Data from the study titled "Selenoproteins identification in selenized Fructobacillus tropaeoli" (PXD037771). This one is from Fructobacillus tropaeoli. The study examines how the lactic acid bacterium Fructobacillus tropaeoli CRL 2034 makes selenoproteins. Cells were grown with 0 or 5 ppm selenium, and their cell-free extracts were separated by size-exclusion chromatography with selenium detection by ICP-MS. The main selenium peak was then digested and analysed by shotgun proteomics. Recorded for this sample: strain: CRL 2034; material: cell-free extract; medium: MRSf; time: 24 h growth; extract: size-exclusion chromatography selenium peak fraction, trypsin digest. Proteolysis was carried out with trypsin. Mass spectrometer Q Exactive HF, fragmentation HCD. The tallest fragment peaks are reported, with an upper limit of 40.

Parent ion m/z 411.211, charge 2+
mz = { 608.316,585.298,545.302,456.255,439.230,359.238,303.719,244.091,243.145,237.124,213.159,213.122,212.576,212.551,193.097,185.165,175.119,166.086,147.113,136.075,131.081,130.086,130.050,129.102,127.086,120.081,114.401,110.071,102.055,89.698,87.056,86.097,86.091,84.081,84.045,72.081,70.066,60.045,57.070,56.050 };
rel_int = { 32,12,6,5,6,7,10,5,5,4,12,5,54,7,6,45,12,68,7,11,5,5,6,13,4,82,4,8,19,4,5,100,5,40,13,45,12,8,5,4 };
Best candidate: KNVNEAF - 95%
Modified residues: none
Calculated mass: 820.4079 Da
Bond coverage: 4 of 6
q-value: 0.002
Protein: Large ribosomal subunit protein uL22 (rplV, A0A3F3H3R2)
Taxon: Fructobacillus tropaeoli
What each peak is:
72.081  imm V
84.045  imm E-H2O
84.081  imm K-NH3
87.056  imm N
102.055  imm E
120.081  imm F
166.086  y1
237.124  y2
243.145  b2
439.230  b4-NH3
456.255  b4
585.298  b5